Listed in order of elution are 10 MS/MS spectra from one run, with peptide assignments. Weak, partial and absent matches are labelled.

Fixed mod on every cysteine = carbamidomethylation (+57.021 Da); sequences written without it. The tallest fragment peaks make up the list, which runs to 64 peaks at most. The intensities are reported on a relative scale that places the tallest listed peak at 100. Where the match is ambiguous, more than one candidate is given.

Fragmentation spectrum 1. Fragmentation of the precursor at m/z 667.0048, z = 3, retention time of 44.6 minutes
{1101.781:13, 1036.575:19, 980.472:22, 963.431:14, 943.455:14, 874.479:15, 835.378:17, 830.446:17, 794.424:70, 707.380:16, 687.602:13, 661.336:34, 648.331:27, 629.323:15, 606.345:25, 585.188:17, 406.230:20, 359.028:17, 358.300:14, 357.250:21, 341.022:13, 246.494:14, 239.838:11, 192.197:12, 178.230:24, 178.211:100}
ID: KLEDYGEQK[GG]STSISTAK
Match confidence: 0.90
Chemical formula: C84H139N23O33
Bonds covered: 6 of 16
Organism: Homo sapiens
Observed mass: 1997.993 Da
Residues the ladder does not order: K1-E7, S12-I13, S14-K17
Peak identities: 406.23 is y4; 606.35 is y6; 661.34 is precursor-NH3 3+; 707.38 is y7; 794.42 is y8; 835.38 is b7; 963.43 is b8; 1036.58 is y9

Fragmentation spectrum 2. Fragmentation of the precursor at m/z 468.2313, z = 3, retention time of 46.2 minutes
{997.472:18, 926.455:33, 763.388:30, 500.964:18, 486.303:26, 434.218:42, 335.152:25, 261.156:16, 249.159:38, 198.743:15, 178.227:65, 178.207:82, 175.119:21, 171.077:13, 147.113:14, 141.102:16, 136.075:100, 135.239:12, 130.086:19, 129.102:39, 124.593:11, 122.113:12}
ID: LYEAYSK[GG]VCR
Match confidence: 0.99
Chemical formula: C61H95N17O19S
Bonds covered: 5 of 9
Organism: Homo sapiens
Observed mass: 1401.672 Da
Residues the ladder does not order: L1-A4, S6-K7
Peak identities: 136.08 is imm Y; 175.12 is y1; 249.16 is a2; 335.15 is y2; 434.22 is y3; 763.39 is y5; 926.46 is y6

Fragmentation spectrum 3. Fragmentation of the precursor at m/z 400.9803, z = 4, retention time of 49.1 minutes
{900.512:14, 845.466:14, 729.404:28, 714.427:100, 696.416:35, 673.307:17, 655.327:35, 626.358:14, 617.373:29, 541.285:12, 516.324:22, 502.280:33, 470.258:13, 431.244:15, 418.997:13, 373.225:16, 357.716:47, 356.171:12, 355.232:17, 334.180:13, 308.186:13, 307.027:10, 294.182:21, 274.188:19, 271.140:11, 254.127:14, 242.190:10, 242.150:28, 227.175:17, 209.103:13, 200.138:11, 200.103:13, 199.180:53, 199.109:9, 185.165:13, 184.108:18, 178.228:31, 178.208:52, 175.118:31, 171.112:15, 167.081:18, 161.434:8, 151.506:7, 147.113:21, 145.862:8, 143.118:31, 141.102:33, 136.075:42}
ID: KMLK[GG]SGLNIAHFK
Match confidence: 0.50
Not ruled out: K[GG]MLKSGLNIAHFK, 0.40
Organism: Homo sapiens
Observed mass: 1599.892 Da
Peak identities for the leading candidate: 147.11 is y1; 294.18 is y2; 308.19 is b4 2+; 373.23 is b3; 431.24 is y3; 502.28 is y4; 729.40 is y6

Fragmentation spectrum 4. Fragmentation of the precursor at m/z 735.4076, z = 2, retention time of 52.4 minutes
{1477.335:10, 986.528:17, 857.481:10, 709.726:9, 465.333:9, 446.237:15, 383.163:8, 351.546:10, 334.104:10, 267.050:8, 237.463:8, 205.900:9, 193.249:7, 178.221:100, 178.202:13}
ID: AGLK[GG]ELQAVSPSR
Match confidence: 0.90
Chemical formula: C62H108N20O21
Bonds covered: 3 of 12
Organism: Homo sapiens
Observed mass: 1468.801 Da
Residues the ladder does not order: A1-K4, L6-V9, S10-R13
Peak identities: 446.24 is y4; 857.48 is y8; 986.53 is y9

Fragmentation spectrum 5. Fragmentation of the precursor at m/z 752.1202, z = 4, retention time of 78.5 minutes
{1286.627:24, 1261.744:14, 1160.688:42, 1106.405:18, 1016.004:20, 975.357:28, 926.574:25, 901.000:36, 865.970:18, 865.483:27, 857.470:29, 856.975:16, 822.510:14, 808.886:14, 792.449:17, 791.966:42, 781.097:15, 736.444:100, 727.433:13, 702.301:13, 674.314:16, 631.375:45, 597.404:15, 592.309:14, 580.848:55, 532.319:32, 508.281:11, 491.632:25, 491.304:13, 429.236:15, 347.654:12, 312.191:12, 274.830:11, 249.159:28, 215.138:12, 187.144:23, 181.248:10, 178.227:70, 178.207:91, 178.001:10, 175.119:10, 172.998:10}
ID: YIEYMCDMVAEEPITPHSK[GG]PILVR
Match confidence: 0.90
Chemical formula: C133H209N33O40S3
Bonds covered: 11 of 23
Organism: Homo sapiens
Observed mass: 3004.452 Da
Residues the ladder does not order: Y1-D7, P13-I14, S18-K19, P20-V23
Peak identities: 175.12 is y1; 187.14 is internal IT-CO; 215.14 is internal IT; 249.16 is a2; 312.19 is internal PIT; 491.30 is y12 3+; 532.32 is y8 2+; 580.85 is y9 2+; 597.40 is y5; 631.38 is y10 2+; 727.43 is y12-H2O 2+; 736.44 is y12 2+; 791.97 is y13-H2O 2+; 792.45 is y13-NH3 2+; 822.51 is y6-NH3; 856.98 is y14-NH3 2+; 857.47 is y14-NH3 2+ isotope; 865.48 is y14 2+; 901.00 is y15 2+; 926.57 is y7; 975.36 is b7; 1106.41 is b8; 1160.69 is y9; 1261.74 is y10

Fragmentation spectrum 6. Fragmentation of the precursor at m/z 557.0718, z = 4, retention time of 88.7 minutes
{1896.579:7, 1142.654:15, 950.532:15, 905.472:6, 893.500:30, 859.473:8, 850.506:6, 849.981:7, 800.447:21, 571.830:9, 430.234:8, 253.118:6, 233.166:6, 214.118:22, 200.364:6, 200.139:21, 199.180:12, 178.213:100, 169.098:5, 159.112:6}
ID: VNIISVTNK[GG]GLLHSFDLLK
Match confidence: 0.90
Chemical formula: C101H169N27O29
Bonds covered: 6 of 18
Organism: Homo sapiens
Observed mass: 2224.258 Da
Residues the ladder does not order: V1-N2, T7-K9, G10-L12, H13-K19
Peak identities: 214.12 is b2; 430.23 is y7 2+; 571.83 is y10 2+; 800.45 is y13 2+; 849.98 is y14 2+; 859.47 is y7; 893.50 is y15 2+; 1142.65 is y10

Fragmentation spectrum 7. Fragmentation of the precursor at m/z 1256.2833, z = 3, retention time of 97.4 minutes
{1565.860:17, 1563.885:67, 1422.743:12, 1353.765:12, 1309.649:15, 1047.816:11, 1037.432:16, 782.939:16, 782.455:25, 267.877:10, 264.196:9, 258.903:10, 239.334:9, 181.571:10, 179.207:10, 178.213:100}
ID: ENLASDMYLISQMDSDQYVPITTVANLDHIK[GG]K
Match confidence: 0.50
Not ruled out: ENLASDMYLISQMDSDQYVPITTVANLDHIKK[GG], 0.05
Observed mass: 3765.828 Da
Peak identities for the leading candidate: 782.46 is y13 2+; 1353.77 is y11; 1563.89 is y13

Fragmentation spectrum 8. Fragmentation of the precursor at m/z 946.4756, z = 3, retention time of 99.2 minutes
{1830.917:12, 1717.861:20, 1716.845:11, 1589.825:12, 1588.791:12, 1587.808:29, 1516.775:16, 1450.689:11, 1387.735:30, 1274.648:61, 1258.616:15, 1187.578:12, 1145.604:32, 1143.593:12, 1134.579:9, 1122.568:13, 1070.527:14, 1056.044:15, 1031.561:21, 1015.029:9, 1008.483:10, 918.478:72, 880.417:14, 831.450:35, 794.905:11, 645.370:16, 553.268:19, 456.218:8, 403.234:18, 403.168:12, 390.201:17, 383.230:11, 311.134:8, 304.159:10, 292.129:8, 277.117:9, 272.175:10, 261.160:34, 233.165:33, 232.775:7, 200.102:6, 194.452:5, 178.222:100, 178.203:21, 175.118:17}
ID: LFEYQQAQLEAEIENLSWK[GG]VER
Match confidence: 0.99
Chemical formula: C127H193N33O41
Bonds covered: 19 of 21
Organism: Homo sapiens
Observed mass: 2836.405 Da
Residues the ladder does not order: L1-F2
Peak identities: 175.12 is y1; 200.10 is internal QA; 233.17 is a2; 261.16 is b2; 277.12 is internal FE; 292.13 is internal YQ; 304.16 is y2; 390.20 is b3; 403.23 is y3; 456.22 is internal QQAQ; 553.27 is b4; 645.37 is y4; 831.45 is y5; 880.42 is b7; 918.48 is y6; 1008.48 is b8; 1015.03 is y16 2+; 1031.56 is y7; 1070.53 is y17-NH3 2+; 1134.58 is y18-NH3 2+; 1145.60 is y8; 1258.62 is b20-H2O 2+; 1274.65 is y9; 1387.74 is y10; 1450.69 is b12; 1516.78 is y11; 1587.81 is y12; 1716.85 is y13; 1717.86 is y13 isotope

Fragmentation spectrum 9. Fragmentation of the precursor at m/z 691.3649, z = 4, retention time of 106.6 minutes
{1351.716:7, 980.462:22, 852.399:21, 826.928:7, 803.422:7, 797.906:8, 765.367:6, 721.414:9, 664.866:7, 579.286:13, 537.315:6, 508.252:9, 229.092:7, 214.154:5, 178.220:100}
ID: NNPPTIVHDK[GG]VLNLIQSWADAFR
Match confidence: 0.90
Chemical formula: C124H192N36O36
Bonds covered: 6 of 22
Organism: Homo sapiens
Observed mass: 2761.430 Da
Residues the ladder does not order: P3-I15, D20-R23
Peak identities: 229.09 is b2; 508.25 is y4; 579.29 is y5; 765.37 is y6; 826.93 is b14-NH3 2+; 852.40 is y7; 980.46 is y8

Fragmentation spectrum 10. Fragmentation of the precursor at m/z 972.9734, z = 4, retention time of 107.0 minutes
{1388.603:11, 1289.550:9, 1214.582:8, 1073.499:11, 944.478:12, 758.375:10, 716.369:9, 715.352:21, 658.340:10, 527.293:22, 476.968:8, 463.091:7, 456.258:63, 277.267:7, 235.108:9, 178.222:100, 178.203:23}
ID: SFAQVLELSAEASK[GG]EAALANQEVWEETQGMAPPSR
Match confidence: 0.60
Observed mass: 3887.864 Da
Peak identities: 235.11 is b2; 456.26 is y4; 527.29 is y5; 658.34 is y6; 715.35 is y7; 758.38 is b7-NH3; 944.48 is y9; 1073.50 is y10; 1388.60 is y12

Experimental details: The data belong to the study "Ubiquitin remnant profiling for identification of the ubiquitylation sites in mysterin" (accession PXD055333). The biological material was derived from Homo sapiens. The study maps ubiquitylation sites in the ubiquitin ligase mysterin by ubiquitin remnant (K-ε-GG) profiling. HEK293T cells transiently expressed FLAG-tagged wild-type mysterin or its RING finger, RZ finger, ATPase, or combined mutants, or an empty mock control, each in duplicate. HEK293T lysates trypsin-digested; K-ε-GG ubiquitin remnant peptides enriched (PTMScan kit); EASY-nLC 1200 C18 120-min gradient; Orbitrap Fusion Lumos DDA, HCD 30%. Experimental condition: strain: HEK293T; material: cells; genotype: mysterin RING finger mutant (H4014N) overexpression; extract: K-ε-GG ubiquitin remnant peptide enrichment. Peptides were produced with trypsin as the protease. Mass spectrometer Orbitrap Fusion Lumos, fragmentation HCD.